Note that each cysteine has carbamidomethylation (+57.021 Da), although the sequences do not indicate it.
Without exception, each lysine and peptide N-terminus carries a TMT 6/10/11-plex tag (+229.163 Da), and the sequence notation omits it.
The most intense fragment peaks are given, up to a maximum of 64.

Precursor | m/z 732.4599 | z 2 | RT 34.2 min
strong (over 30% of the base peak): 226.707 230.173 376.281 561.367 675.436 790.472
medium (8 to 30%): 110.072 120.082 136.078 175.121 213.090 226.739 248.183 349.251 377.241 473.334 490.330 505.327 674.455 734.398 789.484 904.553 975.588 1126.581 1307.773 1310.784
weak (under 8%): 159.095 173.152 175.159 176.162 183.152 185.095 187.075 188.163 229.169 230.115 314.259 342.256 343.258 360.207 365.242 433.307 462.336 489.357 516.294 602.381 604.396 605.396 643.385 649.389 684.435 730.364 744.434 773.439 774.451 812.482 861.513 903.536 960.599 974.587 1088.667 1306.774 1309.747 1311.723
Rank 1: FLAIDAVEK
Match probability: 99%
Elemental formula: C63[13C]8H116N12[15N]2O18
Monoisotopic mass: 1462.8801 Da
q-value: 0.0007
Measured neutral mass: 1462.905 Da
Explained peaks: 376.28 (y1), 505.33 (y2), 604.40 (y3), 675.44 (y4), 790.47 (y5), 974.59 (y7), 377.24 (b1), 490.33 (b2), 561.37 (b3), 674.46 (b4), 789.48 (b5), 773.44 (y5-NH3), 349.25 (a1), 462.34 (a2), 120.08 (immonium F), 230.17 (cleaved tag)

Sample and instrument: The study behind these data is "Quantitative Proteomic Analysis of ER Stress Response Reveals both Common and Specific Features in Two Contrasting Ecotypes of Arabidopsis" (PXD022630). This sample is of Arabidopsis thaliana origin. Sample conditions: material: whole seedlings. Proteins were digested with trypsin. The measurements used Q Exactive as the mass spectrometer and HCD for fragmentation.